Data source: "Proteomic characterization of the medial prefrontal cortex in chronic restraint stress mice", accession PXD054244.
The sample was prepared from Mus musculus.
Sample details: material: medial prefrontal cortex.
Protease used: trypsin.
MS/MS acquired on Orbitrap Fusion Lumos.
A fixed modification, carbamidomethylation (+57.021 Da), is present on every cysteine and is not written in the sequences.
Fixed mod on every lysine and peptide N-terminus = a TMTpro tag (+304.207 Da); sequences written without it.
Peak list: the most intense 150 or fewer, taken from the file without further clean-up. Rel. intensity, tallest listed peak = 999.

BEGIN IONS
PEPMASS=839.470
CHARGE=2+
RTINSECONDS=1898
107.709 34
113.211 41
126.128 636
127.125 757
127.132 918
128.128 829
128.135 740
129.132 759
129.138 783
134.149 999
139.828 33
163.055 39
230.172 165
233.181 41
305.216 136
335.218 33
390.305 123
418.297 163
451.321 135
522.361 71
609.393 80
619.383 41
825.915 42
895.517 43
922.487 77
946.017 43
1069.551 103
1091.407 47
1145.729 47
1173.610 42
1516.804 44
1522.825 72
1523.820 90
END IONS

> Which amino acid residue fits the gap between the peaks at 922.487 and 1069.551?
The residue mass of phenylalanine (F) is 147.068, which matches the gap of 147.064.

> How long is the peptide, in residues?
Residue count: 10.

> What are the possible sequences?
ISNSSEFSAK [0.99]

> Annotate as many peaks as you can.
451.321 y1+, 522.361 y2+, 609.393 y3+, 1173.610 y8+, 418.297 b1+, 619.383 b3+, 922.487 b6+, 1069.551 b7+, 390.305 a1+, 305.216 whole tag, 126.128 tag reporter, 127.125 tag reporter, 127.132 tag reporter, 128.128 tag reporter, 128.135 tag reporter, 129.132 tag reporter, 129.138 tag reporter, 134.149 tag reporter

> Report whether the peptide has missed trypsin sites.
No.

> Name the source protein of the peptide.
Pleckstrin and Sec7 domain containing 3 (Psd3, Q8C0E9), residues 41 to 50.

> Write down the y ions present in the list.
y1, y2, y3 and y8.

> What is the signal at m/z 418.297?
m/z 418.297 = b1+; the first residue (I), charge 1+.